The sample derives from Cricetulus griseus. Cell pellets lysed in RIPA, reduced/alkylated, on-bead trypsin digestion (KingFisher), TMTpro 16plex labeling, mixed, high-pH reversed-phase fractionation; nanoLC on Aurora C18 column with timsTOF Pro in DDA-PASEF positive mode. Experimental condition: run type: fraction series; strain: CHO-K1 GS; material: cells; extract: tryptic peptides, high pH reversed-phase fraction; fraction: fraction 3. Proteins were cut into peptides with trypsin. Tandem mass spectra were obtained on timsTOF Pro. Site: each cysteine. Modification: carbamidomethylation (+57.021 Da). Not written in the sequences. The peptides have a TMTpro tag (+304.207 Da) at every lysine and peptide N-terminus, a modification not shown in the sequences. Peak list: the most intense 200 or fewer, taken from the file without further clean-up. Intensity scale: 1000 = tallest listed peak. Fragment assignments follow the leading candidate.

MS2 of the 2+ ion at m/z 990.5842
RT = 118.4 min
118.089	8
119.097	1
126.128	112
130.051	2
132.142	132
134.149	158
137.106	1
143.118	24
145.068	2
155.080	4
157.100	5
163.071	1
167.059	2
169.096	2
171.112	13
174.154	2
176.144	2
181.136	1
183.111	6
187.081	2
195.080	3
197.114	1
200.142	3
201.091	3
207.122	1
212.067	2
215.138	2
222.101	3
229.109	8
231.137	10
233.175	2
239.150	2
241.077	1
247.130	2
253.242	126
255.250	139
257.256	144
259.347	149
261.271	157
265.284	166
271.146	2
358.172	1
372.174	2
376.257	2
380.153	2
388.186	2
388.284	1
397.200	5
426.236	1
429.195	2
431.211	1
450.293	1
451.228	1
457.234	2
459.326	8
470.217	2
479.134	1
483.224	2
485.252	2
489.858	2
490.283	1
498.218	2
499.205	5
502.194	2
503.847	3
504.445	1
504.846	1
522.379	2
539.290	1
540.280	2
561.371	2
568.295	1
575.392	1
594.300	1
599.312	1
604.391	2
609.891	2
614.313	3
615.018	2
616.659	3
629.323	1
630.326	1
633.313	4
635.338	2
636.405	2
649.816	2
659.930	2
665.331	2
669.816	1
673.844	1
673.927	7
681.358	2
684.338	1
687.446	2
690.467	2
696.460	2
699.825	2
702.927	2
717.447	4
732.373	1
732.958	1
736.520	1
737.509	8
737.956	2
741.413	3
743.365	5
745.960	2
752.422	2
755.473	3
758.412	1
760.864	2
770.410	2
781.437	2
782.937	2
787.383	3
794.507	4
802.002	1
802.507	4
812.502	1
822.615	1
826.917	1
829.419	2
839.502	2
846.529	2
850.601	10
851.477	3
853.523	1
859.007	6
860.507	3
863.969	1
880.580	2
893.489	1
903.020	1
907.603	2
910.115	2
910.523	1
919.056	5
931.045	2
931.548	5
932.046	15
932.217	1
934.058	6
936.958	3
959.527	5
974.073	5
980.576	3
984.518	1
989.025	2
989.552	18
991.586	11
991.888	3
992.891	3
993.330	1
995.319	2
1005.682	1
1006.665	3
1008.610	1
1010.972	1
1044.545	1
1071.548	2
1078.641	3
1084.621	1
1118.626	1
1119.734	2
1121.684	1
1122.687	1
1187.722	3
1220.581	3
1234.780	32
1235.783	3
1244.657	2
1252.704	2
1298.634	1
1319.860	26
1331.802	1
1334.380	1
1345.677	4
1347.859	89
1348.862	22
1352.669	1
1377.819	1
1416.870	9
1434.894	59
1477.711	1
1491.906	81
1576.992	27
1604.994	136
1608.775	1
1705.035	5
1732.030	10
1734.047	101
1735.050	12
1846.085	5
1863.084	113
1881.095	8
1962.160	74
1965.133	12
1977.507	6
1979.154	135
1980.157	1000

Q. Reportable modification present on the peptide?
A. No, there is none to report.

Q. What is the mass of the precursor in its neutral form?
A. 1979.154 Da, obtained as 2 × (m/z − 1.00728).

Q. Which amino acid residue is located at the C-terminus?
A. V, that is, valine.

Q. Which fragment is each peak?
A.
* 126.128 = reporter
* 132.142 = reporter
* 134.149 = reporter
* 247.130 = y2
* 372.174 = int. IEE
* 429.195 = int. GIEE
* 633.313 = y6
* 737.509 = b1
* 737.956 = b9-17(2+)
* 822.615 = a2
* 850.601 = b2
* 859.007 = b11-17(2+)
* 932.046 = b12(2+)
* 1234.780 = b6
* 1235.783 = b6 13C
* 1319.860 = a7
* 1347.859 = b7
* 1348.862 = b7 13C
* 1416.870 = b8-18
* 1434.894 = b8
* 1491.906 = b9
* 1604.994 = b10
* 1734.047 = b11
* 1735.050 = b11 13C
* 1863.084 = b12
* 1980.157 = prec

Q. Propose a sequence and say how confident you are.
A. KLGVNNISGIEEV (confidence 0.99)